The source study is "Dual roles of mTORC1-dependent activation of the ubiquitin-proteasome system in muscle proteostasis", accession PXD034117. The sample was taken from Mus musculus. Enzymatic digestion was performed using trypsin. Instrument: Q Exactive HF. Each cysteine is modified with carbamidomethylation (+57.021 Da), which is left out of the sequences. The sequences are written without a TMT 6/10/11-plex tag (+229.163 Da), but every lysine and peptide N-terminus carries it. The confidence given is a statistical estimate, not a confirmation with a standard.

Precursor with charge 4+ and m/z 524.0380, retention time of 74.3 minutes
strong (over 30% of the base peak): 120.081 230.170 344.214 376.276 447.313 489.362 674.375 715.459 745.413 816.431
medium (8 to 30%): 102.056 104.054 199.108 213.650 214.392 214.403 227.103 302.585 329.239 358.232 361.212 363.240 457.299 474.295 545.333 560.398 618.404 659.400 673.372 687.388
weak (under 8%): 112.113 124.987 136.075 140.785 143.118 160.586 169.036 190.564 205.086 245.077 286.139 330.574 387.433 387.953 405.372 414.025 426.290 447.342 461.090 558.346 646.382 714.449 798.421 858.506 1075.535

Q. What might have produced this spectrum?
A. NLTEEMAGLDETIAK (high)

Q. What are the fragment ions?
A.
376.276  y1
447.313  y2
230.170  whole tag
816.431  b5
344.214  b1
102.056  imm. E
687.388  b4
104.054  imm. M
457.299  b2
560.398  y3
558.346  b3
1075.535  b8
798.421  b5-H2O
286.139  int GLD
Looks chimeric with: MIAEAIPELK (3+), giving b2 474.295, y2 489.362, b3 545.333, y3 618.404, b4 674.375, y4 715.459, b5 745.413